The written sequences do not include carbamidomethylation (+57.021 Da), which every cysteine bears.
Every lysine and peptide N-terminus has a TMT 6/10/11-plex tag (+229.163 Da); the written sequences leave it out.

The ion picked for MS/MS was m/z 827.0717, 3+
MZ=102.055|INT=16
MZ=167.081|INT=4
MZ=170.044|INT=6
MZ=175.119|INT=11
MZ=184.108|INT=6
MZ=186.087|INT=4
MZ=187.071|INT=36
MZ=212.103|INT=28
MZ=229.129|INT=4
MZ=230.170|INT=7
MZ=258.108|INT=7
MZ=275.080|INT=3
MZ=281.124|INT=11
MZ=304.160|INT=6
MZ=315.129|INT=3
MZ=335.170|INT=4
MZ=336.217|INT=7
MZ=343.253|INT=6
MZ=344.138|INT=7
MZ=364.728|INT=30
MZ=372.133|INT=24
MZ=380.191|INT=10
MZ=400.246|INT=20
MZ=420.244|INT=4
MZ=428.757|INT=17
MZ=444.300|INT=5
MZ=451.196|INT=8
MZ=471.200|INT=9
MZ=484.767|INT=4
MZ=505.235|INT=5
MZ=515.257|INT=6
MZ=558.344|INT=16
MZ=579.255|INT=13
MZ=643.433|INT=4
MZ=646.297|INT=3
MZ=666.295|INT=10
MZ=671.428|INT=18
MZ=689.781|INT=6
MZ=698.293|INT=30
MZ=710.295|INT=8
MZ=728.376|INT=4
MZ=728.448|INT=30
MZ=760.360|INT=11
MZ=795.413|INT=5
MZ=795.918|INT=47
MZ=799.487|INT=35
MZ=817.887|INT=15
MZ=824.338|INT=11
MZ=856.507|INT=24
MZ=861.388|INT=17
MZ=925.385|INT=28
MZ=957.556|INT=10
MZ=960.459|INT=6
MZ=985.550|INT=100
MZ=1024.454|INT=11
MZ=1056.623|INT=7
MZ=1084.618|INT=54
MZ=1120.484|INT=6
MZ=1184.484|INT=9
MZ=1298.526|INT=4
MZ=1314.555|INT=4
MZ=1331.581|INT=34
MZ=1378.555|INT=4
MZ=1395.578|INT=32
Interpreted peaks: 175.119 (y(1)), 304.160 (y(2)), 451.196 (y(3)), 579.255 (y(4)), 710.295 (y(5)), 824.338 (y(6)), 925.385 (y(7)), 1024.454 (y(8)), 1184.484 (y(9)), 1298.526 (y(10)), 1395.578 (y(11)), 698.293 (y(11)(2+)), 343.253 (b(1)), 444.300 (b(2)), 558.344 (b(3)), 671.428 (b(4)), 728.448 (b(5)), 799.487 (b(6)), 856.507 (b(7)), 985.550 (b(8)), 1084.618 (b(9)), 515.257 (y(4)-64), 281.124 (y(4)-18(2+)), 646.297 (y(5)-64), 861.388 (y(7)-64), 960.459 (y(8)-64), 1120.484 (y(9)-64), 1331.581 (y(11)-64), 1378.555 (y(11)-17), 666.295 (y(11)-64(2+)), 689.781 (y(11)-17(2+)), 643.433 (a(4)), 957.556 (a(8)), 1056.623 (a(9)), 184.108 (PN-28 internal), 186.087 (GAG internal), 187.071 (GE internal), 212.103 (PN internal), 258.108 (AGE internal), 275.080 (NC internal), 315.129 (GAGE internal), 372.133 (PNC internal), 471.200 (VPNC internal), 102.055 (E immonium), 230.170 (cleaved tag)
Matches:
#1 LTNLGAGEVPNCVTNMQM(ox)ER: 99%
Modified residues: oxidation on M18
Elemental formula: C98[13C]4H172N29[15N]O35S3
Calculated mass: 2478.1868 Da
Mass error: +2.6 ppm
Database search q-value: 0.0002
Organism: Oceanidesulfovibrio marinus
Order not shown by the fragments: none

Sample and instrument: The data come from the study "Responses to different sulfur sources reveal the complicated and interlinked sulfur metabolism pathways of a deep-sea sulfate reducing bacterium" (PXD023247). Species: Oceanidesulfovibrio marinus. Recorded for this sample: run type: fraction series; strain: CS1; material: cells. Proteins were digested with trypsin. Fragmentation by HCD; spectra measured on Q Exactive Plus.